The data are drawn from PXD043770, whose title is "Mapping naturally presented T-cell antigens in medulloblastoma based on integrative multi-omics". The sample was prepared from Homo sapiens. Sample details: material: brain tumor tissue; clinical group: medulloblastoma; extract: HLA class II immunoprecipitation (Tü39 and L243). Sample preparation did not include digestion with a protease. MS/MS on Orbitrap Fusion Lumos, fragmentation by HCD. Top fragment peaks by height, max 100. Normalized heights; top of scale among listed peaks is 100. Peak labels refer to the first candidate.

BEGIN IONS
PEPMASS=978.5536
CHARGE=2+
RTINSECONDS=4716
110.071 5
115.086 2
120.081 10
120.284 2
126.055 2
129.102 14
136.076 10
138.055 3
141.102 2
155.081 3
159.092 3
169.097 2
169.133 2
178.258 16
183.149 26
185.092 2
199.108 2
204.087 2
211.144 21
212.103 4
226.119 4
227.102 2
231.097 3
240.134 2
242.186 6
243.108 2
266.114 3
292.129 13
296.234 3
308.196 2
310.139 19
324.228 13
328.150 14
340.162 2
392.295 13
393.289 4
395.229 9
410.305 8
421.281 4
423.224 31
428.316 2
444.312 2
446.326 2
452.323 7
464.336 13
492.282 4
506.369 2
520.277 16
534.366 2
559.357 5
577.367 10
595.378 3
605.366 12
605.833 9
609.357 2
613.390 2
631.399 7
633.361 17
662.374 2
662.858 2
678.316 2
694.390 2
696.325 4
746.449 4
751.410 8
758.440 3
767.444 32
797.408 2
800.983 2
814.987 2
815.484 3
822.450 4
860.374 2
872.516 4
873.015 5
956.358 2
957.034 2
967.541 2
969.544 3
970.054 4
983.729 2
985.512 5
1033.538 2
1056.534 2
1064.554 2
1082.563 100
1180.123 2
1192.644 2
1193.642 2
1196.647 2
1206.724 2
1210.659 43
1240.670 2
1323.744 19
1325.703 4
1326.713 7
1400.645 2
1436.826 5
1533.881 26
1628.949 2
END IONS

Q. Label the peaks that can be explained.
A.
136.076 immonium Y
155.081 int GP
183.149 int PL-CO
185.092 a2+
199.108 int TP
211.144 int PL
226.119 int AGP
231.097 y2+
242.186 int IK
292.129 b3-H2O+
308.196 int PLP
310.139 b3+
324.228 int LPL
328.150 y3+
395.229 a4+
421.281 int PLPL
423.224 b4+
452.323 int PLIK
492.282 a5+
520.277 b5+
534.366 int PLPLI
605.366 a6+
605.833 y11++
633.361 b6+
662.374 y12++
694.390 y6+
746.449 b7+
751.410 y7+
758.440 b14++
767.444 y14++
814.987 b15++
815.484 b15++ M+1
822.450 y8+
872.516 y16++
873.015 y16++ M+1
969.544 precursor-H2O++
970.054 precursor-H2O++ M+1
985.512 y9+
1064.554 y10-H2O+
1082.563 y10+
1192.644 y11-H2O+
1193.642 y11-NH3+
1210.659 y11+
1323.744 y12+
1436.826 y13+
1533.881 y14+
1628.949 b15+

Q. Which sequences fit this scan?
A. [Gln->pyro-Glu]-QTPLPLIKPYAGPRLPPD
Posterior probability: 99%
Close rivals: -